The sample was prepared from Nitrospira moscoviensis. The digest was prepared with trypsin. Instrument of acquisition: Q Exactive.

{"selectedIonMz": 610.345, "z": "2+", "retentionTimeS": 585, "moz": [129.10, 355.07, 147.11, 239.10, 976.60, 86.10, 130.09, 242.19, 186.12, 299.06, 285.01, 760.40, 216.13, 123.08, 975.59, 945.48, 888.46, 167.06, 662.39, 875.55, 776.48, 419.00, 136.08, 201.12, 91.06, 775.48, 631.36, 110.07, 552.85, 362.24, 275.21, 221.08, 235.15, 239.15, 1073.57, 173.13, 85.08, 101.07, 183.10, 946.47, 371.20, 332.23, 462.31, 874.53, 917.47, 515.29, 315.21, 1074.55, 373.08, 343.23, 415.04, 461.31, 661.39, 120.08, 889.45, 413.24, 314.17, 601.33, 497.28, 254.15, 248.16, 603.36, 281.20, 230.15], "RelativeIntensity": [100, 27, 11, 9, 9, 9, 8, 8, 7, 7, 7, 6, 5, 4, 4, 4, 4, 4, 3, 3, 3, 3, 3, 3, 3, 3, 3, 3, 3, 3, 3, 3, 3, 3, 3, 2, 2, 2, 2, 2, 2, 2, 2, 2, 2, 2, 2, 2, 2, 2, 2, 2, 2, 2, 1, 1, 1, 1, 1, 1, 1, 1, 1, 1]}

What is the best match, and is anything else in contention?
VRDLFEQGKK - 99%

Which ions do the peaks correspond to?
86.10 → imm L/I
101.07 → imm Q
120.08 → imm F
129.10 → y1-H2O
130.09 → y1-NH3
147.11 → y1
239.15 → b2-NH3
275.21 → y2
332.23 → y3
371.20 → b3
601.33 → precursor-H2O^2+
603.36 → a5
631.36 → b5
760.40 → b6
888.46 → b7
945.48 → b8
1073.57 → b9